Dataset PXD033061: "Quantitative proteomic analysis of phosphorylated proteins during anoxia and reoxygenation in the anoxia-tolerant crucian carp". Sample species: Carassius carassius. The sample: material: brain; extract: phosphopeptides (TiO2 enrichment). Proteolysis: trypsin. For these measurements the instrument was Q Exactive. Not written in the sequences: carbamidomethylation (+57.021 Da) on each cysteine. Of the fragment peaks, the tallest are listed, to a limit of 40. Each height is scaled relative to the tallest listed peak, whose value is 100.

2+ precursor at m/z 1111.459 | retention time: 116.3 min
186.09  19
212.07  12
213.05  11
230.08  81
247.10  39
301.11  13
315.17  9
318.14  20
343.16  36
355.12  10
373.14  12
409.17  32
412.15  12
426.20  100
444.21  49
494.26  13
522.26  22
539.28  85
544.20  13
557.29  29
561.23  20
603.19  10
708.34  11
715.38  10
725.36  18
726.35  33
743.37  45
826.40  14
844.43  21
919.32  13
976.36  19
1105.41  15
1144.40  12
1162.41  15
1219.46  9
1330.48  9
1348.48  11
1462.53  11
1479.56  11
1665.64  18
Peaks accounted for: 186.09 (int(AN)) | 212.07 (b_2-H2O) | 213.05 (b_2-NH3) | 230.08 (b_2) | 247.10 (y_2) | 301.11 (y_3-NH3) | 315.17 (a_3) | 318.14 (y_3) | 343.16 (b_3) | 373.14 (int(EGGE)) | 426.20 (b_4-H2O) | 444.21 (b_4) | 539.28 (b_5-H2O) | 544.20 (y_6-NH3) | 557.29 (b_5) | 561.23 (y_6) | 715.38 (a_6) | 725.36 (b_6-H2O) | 726.35 (b_6-NH3) | 743.37 (b_6) | 1462.53 (y_14-NH3) | 1479.56 (y_14) | 1665.64 (y_15)
Peptide matches:
- DNLTLWTSDQQDDEGGEANN: highly likely, 90%
Modified residues: none | Calculated mass: 2220.9043 Da | Backbone bonds with an ion: 8 of 19 | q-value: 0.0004 | Neutral mass: 2220.903 Da | Stretches of unproven order: D1-N2, T7-E14, G15-E17